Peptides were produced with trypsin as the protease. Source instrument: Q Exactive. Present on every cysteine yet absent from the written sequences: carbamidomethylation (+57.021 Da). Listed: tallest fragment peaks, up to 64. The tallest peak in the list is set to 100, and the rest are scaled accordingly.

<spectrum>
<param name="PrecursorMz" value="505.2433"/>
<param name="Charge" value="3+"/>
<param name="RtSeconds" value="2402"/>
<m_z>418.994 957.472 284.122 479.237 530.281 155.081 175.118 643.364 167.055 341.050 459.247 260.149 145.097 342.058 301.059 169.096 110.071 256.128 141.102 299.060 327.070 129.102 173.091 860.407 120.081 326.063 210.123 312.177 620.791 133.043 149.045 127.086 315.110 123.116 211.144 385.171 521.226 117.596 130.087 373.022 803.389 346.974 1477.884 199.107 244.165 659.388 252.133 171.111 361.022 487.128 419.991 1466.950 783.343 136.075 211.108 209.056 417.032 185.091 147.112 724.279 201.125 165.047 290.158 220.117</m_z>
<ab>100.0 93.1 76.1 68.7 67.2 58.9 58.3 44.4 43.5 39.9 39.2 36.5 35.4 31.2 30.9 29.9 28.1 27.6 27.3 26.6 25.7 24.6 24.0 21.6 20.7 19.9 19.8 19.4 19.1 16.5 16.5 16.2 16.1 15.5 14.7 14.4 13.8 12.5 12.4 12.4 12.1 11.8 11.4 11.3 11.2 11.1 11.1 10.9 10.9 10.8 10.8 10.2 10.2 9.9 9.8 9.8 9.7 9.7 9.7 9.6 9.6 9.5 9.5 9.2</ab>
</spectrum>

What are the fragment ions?
175.118: y1 | 312.177: y2 | 459.247: y3 | 530.281: y4 | 643.364: y5 | 803.389: y6 | 860.407: y7 | 957.472: y8 | 479.237: y8(2+) | 620.791: y11(2+) | 173.091: b2 | 155.081: b2-H2O | 256.128: b3-H2O | 145.097: a2 | 141.102: PA-CO internal | 169.096: PA internal | 171.111: TP-CO internal | 199.107: TP internal | 284.122: PAD internal | 315.110: PGC internal | 385.171: TPAD internal | 110.071: imm(H) | 120.081: imm(F) | 133.043: imm(C(cam))

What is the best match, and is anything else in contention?
ATTPADPGCLAFHR
Reliability: confident, 99%
Not ruled out: none

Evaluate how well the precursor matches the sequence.
Taking 505.2454 as the calculated m/z, the error equals -4.1 ppm.

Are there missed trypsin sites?
There are none.

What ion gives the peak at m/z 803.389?
The peak at m/z 803.389 belongs to y6, i.e. the last 6 residues (CLAFHR), charge 1+.